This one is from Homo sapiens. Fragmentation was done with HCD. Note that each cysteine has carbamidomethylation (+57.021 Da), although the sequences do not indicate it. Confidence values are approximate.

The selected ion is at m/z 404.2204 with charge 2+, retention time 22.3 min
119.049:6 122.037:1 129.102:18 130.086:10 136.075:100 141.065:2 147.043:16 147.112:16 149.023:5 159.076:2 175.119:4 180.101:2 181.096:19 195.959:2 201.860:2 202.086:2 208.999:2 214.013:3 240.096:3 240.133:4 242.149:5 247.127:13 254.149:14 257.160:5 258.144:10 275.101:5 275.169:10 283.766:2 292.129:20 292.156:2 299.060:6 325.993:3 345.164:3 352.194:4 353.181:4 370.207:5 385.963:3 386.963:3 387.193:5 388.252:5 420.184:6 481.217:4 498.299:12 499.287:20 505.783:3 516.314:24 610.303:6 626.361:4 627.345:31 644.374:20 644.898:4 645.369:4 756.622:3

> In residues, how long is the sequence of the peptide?
6 residues long.

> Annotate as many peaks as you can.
{"147.112": "y1 +K", "275.169": "y2 +Q", "388.252": "y3 +L", "516.314": "y4 +Q", "644.374": "y5 +Q", "292.129": "b2 +YQ", "420.184": "b3 +Q", "129.102": "y1-H2O", "130.086": "y1-NH3", "257.160": "y2-H2O", "258.144": "y2-NH3", "498.299": "y4-H2O", "499.287": "y4-NH3", "627.345": "y5-NH3", "275.101": "b2-NH3", "242.149": "int. QL", "370.207": "int. QQL", "136.075": "Y immonium"}

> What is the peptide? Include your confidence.
YQQLQK
ID confidence: confident
Other candidates: none